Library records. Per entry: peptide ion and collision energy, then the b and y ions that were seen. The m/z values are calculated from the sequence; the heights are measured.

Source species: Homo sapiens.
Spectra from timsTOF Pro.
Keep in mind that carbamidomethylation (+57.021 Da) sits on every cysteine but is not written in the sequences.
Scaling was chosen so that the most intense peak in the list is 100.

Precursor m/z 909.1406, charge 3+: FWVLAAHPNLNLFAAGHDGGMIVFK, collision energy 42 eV
294.181	19	y2
334.155	40	b2
393.250	14	y3
433.223	43	b3
502.255	62	y9++
506.334	14	y4
530.766	70	y10++
546.307	24	b4
566.284	86	y11++
575.314	27	b10++
601.803	53	y12++
617.345	41	b5
675.337	100	y13++
688.382	25	b6
688.877	40	b12++
694.396	7	y6
751.417	45	y7
762.411	16	b13++
788.901	33	y15++
797.930	23	b14++
825.441	54	b7
866.444	52	y8
902.464	52	y17++
922.493	10	b8
930.489	31	b17++
950.991	58	y18++
1003.503	32	y9
1019.520	41	y19++
1045.024	17	b20++
1055.039	45	y20++
1060.524	10	y10
1090.557	30	y21++
1110.544	32	b21++
1131.562	33	y11
1147.099	48	y22++
1167.086	8	b22++
1196.633	33	y23++
1202.599	7	y12
1289.673	36	y24++
1349.667	7	y13
1523.816	14	b13

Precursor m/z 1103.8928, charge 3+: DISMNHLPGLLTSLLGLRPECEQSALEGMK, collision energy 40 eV
335.175	42	y3
464.217	79	y4
698.293	40	b6
767.853	100	y13++
811.377	87	b7
1009.506	46	y18++
1250.151	19	y23++
1367.189	23	b25++
1423.731	81	b26++

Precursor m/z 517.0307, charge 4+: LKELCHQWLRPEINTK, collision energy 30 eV
362.203	53	y3
371.229	70	b3
578.827	100	y9++
604.816	59	b9++
642.857	38	y10++
701.383	85	y6
711.386	85	y11++
781.403	36	b6
791.401	52	y12++
847.943	58	y13++
857.484	21	y7
970.568	22	y8
1156.647	22	y9

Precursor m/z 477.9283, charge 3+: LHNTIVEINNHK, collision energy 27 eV
251.150	21	b2
284.172	18	y2
365.193	48	b3
398.215	20	y3
466.241	100	b4
512.258	22	y4
517.785	15	b9++
534.296	23	y9++
579.325	39	b5
625.342	24	y5
643.336	9	b11++
678.393	19	b6
754.384	23	y6
807.436	14	b7
853.453	17	y7
966.537	5	y8

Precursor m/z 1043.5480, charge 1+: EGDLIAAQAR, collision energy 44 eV
302.098	41	b3
374.215	100	y3
516.289	69	y5
528.266	42	b5
742.457	17	y7

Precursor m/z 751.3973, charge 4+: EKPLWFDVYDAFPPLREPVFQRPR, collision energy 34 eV
355.198	64	b3
428.273	8	y3
450.264	85	y7++
468.282	22	b4
508.266	9	b8++
556.331	9	y4
647.311	20	b10++
654.361	41	b5
697.904	100	y11++
703.400	18	y5
746.431	77	y12++
801.429	18	b6
819.965	53	y13++
855.484	21	y14++
912.997	69	y15++
916.456	21	b7
994.529	35	y16++
1015.525	31	b8
1044.063	9	y17++
1101.576	8	y18++
1175.111	57	y19++
1268.150	50	y20++
1293.615	36	b10

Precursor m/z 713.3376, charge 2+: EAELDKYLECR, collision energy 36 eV
201.087	70	b2
330.130	100	b3
335.150	98	y2
443.214	26	b4
464.192	68	y3
558.241	44	b5
577.276	85	y4
686.336	57	b6
740.340	60	y5
849.399	56	b7
868.435	94	y6
962.483	30	b8
983.461	78	y7
1096.546	60	y8
1225.588	48	y9
1251.556	12	b10
1296.625	35	y10

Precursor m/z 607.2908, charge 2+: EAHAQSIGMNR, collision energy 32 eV
338.146	84	b3
409.183	44	b4
477.224	25	y4
537.242	100	b5
590.308	38	y5
677.340	80	y6
805.398	52	y7
876.436	73	y8
1013.495	28	y9

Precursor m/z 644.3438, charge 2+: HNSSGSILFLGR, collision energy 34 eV
252.109	49	b2
339.141	45	b3
345.224	15	y3
426.173	89	b4
483.195	7	b5
492.293	85	y4
570.227	30	b6
605.377	36	y5
683.311	27	b7
718.461	24	y6
796.395	16	b8
805.493	8	y7
862.515	24	y8
943.463	8	b9
949.547	8	y9
1036.579	100	y10
1056.547	28	b10
1150.621	62	y11

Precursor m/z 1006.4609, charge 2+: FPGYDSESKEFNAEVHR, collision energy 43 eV
540.289	40	y4
580.240	32	b5
611.326	26	y5
667.272	46	b6
725.369	100	y6
796.315	28	b7
872.437	49	y7
1011.442	12	b9
1129.575	12	y9

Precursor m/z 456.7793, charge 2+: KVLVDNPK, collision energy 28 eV
244.166	71	y2
358.208	31	y3
473.235	51	y4
572.304	81	y5
685.388	36	y6
766.446	100	b7
784.456	59	y7

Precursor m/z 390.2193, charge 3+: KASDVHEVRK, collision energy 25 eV
287.171	18	b3
334.696	95	y5++
384.188	28	b7++
384.230	64	y6++
402.198	38	b4
402.282	22	y3
485.259	36	y8++
501.267	39	b5
520.778	30	y9++
531.325	100	y4
638.326	36	b6
668.384	64	y5
767.452	38	y6
882.479	30	y7

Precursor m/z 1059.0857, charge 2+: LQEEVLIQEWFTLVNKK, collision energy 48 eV
242.150	100	b2
275.208	80	y2
371.193	93	b3
389.251	74	y3
488.319	12	y4
500.235	40	b4
599.304	55	b5
601.403	45	y5
702.451	31	y6
712.388	32	b6
825.472	32	b7
849.519	20	y7
953.530	43	b8
1035.599	10	y8
1082.573	21	b9
1164.641	25	y9
1268.652	37	b10
1292.700	48	y10
1415.721	18	b11
1518.868	21	y12

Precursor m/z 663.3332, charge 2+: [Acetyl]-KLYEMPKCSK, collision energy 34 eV
394.175	84	y3
447.260	48	b3
522.270	80	y4
576.303	74	b4
750.364	44	y6
804.396	96	b6
879.406	43	y7
932.491	54	b7
1179.554	100	b9